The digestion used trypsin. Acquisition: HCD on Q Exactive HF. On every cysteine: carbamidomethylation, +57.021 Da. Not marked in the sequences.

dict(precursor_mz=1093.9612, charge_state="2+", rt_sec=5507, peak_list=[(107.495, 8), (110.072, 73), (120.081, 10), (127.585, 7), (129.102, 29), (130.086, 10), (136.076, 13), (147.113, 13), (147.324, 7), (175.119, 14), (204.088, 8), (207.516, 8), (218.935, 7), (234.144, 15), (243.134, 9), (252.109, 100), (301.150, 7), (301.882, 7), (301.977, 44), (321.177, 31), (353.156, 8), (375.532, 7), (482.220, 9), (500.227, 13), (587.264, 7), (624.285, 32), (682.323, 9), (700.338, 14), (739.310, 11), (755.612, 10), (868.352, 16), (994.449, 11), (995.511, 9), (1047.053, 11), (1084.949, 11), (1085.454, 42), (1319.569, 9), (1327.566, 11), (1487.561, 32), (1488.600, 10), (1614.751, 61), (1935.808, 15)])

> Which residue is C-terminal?
Lysine (K).

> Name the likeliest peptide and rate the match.
HNTFSICCWLEDSSESSK [99%]

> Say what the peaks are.
252.109 = b2+, 110.072 = imm(H), 1085.454 = precursor-NH3++, 1487.561 = y12+, 624.285 = y6+, 321.177 = y3+, 129.102 = y1-H2O+, 868.352 = y8+, 234.144 = y2+, 1935.808 = y16+, 700.338 = b6+, 500.227 = b4+, 147.113 = y1+, 1084.949 = precursor-H2O++, 739.310 = y7+, 130.086 = y1-NH3+, 120.081 = imm(F), 682.323 = b6-H2O+, 243.134 = int(LE), 482.220 = b4-H2O+, 1319.569 = b10+, 353.156 = b3+, 587.264 = b5+

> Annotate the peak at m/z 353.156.
You are looking at b3+ at m/z 353.156, which corresponds to the first 3 residues (HNT), charge 1+.

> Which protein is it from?
Diphthine--ammonia ligase (At3g04480, F4J3Q1), residues 305 to 322 (other genes whose proteins hold it: 3).